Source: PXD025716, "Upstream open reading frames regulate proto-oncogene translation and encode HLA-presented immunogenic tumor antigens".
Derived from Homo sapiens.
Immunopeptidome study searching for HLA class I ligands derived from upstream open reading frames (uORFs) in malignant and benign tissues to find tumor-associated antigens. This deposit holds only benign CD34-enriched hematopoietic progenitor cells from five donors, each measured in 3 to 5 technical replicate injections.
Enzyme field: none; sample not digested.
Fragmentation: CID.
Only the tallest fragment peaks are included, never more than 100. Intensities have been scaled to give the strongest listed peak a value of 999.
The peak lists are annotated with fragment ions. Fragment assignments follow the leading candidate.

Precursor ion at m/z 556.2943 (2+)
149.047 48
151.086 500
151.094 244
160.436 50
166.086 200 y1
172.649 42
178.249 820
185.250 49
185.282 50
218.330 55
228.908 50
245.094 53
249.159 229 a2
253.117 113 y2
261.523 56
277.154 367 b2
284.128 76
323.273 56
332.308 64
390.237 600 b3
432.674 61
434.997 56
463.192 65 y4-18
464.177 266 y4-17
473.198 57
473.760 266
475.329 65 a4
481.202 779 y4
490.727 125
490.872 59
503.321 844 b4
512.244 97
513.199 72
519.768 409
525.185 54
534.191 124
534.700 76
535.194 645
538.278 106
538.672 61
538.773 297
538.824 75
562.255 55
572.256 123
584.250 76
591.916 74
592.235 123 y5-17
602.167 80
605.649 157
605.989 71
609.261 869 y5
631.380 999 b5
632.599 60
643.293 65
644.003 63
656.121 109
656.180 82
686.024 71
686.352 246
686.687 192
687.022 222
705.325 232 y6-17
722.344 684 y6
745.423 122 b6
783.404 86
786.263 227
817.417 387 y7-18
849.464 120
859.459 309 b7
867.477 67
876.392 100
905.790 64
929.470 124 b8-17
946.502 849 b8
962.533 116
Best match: LYIIQNNSF (0.99)
Calculated mass: 1110.5710 Da | Share of listed intensity explained: 53% | Bonds covered: 7 of 8 | Protein match: Protein DOP1A (DOP1A, Q5JWR5) | Organism: Homo sapiens | Neutral mass: 1110.574 Da | Order taken from the database: L1-Y2